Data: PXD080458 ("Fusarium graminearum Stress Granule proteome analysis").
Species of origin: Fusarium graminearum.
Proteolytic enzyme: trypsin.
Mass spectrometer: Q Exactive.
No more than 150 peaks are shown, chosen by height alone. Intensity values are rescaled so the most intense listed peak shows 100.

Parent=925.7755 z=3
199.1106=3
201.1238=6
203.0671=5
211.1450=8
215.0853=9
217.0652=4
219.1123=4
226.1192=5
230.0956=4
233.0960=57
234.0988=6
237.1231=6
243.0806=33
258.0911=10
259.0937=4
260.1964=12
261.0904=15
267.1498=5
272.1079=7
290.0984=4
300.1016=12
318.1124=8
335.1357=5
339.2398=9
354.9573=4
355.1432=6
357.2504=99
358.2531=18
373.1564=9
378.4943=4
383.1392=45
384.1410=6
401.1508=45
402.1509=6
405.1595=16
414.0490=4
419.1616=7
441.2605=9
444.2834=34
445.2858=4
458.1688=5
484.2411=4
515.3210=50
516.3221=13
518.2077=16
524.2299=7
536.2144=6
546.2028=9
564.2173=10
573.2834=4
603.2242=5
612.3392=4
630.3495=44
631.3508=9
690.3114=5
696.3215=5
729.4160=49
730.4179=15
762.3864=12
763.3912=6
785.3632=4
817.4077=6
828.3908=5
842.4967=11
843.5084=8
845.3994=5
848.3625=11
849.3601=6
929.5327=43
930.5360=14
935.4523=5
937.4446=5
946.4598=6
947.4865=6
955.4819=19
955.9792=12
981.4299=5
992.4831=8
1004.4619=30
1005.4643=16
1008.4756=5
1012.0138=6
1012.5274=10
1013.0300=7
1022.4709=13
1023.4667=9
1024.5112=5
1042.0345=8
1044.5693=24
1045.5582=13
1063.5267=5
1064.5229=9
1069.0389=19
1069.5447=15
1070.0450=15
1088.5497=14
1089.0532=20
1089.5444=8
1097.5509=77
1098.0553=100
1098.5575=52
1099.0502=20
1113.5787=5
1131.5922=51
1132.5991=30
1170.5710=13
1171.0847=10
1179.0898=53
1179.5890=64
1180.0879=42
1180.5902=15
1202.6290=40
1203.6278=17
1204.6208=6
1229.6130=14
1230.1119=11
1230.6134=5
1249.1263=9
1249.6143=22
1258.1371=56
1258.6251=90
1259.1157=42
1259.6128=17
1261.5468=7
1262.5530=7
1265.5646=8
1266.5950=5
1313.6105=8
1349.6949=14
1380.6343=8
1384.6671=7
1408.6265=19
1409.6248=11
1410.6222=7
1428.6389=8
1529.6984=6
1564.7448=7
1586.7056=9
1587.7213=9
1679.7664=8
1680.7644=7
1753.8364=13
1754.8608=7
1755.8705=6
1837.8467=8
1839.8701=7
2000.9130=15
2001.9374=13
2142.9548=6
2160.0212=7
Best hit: EMGTYGNLRPC(cam)FFASDSLVDASPLK
Match confidence: near certain
Elemental formula: C122H187N31O39S2 | Matched intensity: 72% | Bonds covered: 20 of 24 | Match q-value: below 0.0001 | Organism: Gibberella zeae | Observed mass: 2774.305 Da | Order not shown by the fragments: E1-M2, P10-F12, L24-K25
Marked peaks:
201.1238,internal SL
203.0671,internal SD
211.1450,internal PL
219.1123,internal FA
230.0956,internal PC(cam)-CO
233.0960,a2
234.0988,a2 isotope
243.0806,b2-H2O
258.0911,internal PC(cam)
260.1964,y2
261.0904,b2
290.0984,internal SDS
300.1016,b3-H2O
318.1124,b3
335.1357,internal YGN
339.2398,y3-H2O
357.2504,y3
358.2531,y3 isotope
401.1508,b4-H2O
402.1509,b4-H2O isotope
405.1595,internal PC(cam)F
419.1616,b4
441.2605,internal GNLR
444.2834,y4
445.2858,y4 isotope
515.3210,y5
516.3221,y5 isotope
564.2173,b5-H2O
612.3392,y6-H2O
630.3495,y6
631.3508,y6 isotope
729.4160,y7
730.4179,y7 isotope
842.4967,y8
848.3625,b8-H2O
849.3601,b8-H2O isotope
929.5327,y9
930.5360,y9 isotope
946.4598,y17-H2O 2+
955.4819,y17 2+
955.9792,y17 2+ isotope
1004.4619,b9-H2O
1005.4643,b9-H2O isotope
1012.0138,y18 2+
1022.4709,b9
1023.4667,b9 isotope
1044.5693,y10
1069.0389,y19 2+
1069.5447,y19 2+ isotope
1070.0450,y19 2+ 2nd isotope
1088.5497,y20-H2O 2+
1089.0532,y20-NH3 2+
1097.5509,y20 2+
1098.0553,y20 2+ isotope
1098.5575,y20 2+ 2nd isotope
1099.0502,y20 2+ 3rd isotope
1113.5787,y11-H2O
1131.5922,y11
1132.5991,y11 isotope
1170.5710,y21-NH3 2+
1179.0898,y21 2+
1179.5890,y21 2+ isotope
1180.0879,y21 2+ 2nd isotope
1180.5902,y21 2+ 3rd isotope
1202.6290,y12
1203.6278,y12 isotope
1204.6208,y12 2nd isotope
1229.6130,y22 2+
1230.1119,y22 2+ isotope
1230.6134,y22 2+ 2nd isotope
1249.1263,y23-H2O 2+
1249.6143,y23-NH3 2+
1258.1371,y23 2+
1261.5468,b11-H2O
1262.5530,b11-H2O isotope
1349.6949,y13
1408.6265,b12-H2O
1409.6248,b12-H2O isotope
1410.6222,b12-H2O 2nd isotope
1753.8364,y16